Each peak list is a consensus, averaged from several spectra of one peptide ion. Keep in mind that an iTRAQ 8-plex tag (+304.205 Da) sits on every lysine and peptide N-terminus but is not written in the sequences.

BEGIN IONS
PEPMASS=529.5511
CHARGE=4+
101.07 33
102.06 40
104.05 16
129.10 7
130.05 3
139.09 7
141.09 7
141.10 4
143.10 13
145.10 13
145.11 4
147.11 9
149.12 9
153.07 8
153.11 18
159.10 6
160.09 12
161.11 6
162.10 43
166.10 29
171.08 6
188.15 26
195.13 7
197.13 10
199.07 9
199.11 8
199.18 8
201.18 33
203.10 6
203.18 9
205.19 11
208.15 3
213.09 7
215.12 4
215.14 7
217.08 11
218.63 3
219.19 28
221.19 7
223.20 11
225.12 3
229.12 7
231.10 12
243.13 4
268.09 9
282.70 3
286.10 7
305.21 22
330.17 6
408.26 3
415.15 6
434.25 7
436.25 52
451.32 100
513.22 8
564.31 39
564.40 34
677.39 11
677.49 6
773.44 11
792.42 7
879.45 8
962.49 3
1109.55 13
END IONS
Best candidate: MQLN(deam)STEISELIK - 0.99
Theoretical neutral mass: 2114.1754 Da | Backbone bonds with an ion: 9 of 12 | Protein: ATP synthase subunit alpha (atpA, P0ABB0) | Location: 1-13 | Organism: Escherichia coli | Residues whose order the peaks leave open: T6-E7, I8-E10
Interpreted peaks: 101.07 imm Q, 102.06 imm E, 104.05 imm M, 282.70 y2²⁺, 305.21 tag ion, 330.17 EIS internal, 408.26 a1, 436.25 b1, 451.32 y1, 564.31 b2, 564.40 y2, 677.39 b3, 677.49 y3, 792.42 b4, 879.45 b5, 962.49 b6-H2O, 1109.55 b7

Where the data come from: The sample derives from Escherichia coli. Fragmentation | HCD.